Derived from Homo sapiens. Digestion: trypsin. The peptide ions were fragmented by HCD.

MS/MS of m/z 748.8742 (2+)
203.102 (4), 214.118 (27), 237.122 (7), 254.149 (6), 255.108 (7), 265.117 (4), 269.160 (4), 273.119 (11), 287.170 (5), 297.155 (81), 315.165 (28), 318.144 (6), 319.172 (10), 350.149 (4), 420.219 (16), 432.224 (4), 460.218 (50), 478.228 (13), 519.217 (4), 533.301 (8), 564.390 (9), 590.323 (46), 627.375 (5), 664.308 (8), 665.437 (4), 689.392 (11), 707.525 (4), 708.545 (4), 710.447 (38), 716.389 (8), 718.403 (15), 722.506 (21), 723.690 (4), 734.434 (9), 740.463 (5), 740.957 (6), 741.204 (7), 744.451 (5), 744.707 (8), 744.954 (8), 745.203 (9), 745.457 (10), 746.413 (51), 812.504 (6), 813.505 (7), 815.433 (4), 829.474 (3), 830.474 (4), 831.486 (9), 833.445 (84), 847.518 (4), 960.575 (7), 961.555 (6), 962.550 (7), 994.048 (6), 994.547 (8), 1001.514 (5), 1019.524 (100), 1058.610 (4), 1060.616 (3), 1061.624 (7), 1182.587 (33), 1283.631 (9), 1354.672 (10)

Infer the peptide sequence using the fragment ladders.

The uncharged mass of the precursor at m/z 748.8742 (2+) is 1495.734 Da.

y series, read from the C-terminus, beginning at water plus a proton (19.018):
y? 319.172: +300.154 = unidentified residues
y? 420.219: +101.047 = T
y? 533.301: +113.082 = L/I
y? 590.323: +57.022 = G
y? 689.392: +99.069 = V
y? 746.413: +57.021 = G
y? 833.445: +87.032 = S
y? 1019.524: +186.079 = W
y? 1182.587: +163.063 = Y
y? 1283.631: +101.044 = T
y? 1354.672: +71.041 = A
Subtract the last y ion from the whole peptide (MH+): 142.07 = tentatively A + A

Stepping through the b ions from the N-terminus, beginning from a proton (1.007):
b2 214.118: +213.111 = a gap that fits G + R, or N + V (order open)
b3 315.165: +101.047 = T
b4 478.228: +163.063 = Y
b5 664.308: +186.080 = W

Together the steps give <142.07>ATYWSGVGLT<300.154>, with each open stretch written as its mass. Read L as L or I.

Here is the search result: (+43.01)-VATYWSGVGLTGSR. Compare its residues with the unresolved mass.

Gap 142.07 -> (+43.01)-V (142.074)
Gap 300.154 -> GSR (300.155)
Peptide mass: 1495.742 Da (calculated).

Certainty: 0.99
Peak assignments: {"b2": 214.118, "TY-CO internal": 237.122, "TY internal": 265.117, "a3": 287.170, "b3-H2O": 297.155, "b3": 315.165, "y3": 319.172, "YW internal": 350.149, "y4": 420.219, "b4-H2O": 460.218, "b4": 478.228, "y5": 533.301, "y6": 590.323, "b5": 664.308, "y7": 689.392, "y8": 746.413, "y9-H2O": 815.433, "y9": 833.445, "y10-H2O": 1001.514, "y10": 1019.524, "y11": 1182.587, "y12": 1283.631, "y13": 1354.672}